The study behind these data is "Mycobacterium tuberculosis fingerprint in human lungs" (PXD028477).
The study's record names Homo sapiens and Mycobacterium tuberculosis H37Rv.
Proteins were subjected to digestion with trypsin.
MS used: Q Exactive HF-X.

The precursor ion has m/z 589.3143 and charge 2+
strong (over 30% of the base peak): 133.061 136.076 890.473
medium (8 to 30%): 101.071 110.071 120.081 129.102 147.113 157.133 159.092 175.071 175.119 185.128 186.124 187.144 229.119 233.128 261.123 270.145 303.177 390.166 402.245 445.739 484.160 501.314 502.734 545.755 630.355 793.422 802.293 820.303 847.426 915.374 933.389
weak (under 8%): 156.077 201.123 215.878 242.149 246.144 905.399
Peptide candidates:
1. SSIPYEVGVAR, 99%
Chemical formula: C52H84N14O17 | Theoretical neutral mass: 1176.6139 Da | Explained intensity: 51% | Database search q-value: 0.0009 | Source protein: Probable soluble pyridine nucleotide transhydrogenase (sthA, P9WHH5) | Protein positions: 367-377 | Organism: Mycobacterium tuberculosis
Annotation:
890.473  y8
136.076  imm(Y)
445.739  y8(2+)
630.355  y6
793.422  y7
501.314  y5
233.128  internal PY-CO
175.119  y1
261.123  internal PY
402.245  y4
270.145  b3-H2O
390.166  internal PYE
175.071  b2
229.119  internal EV
201.123  internal SI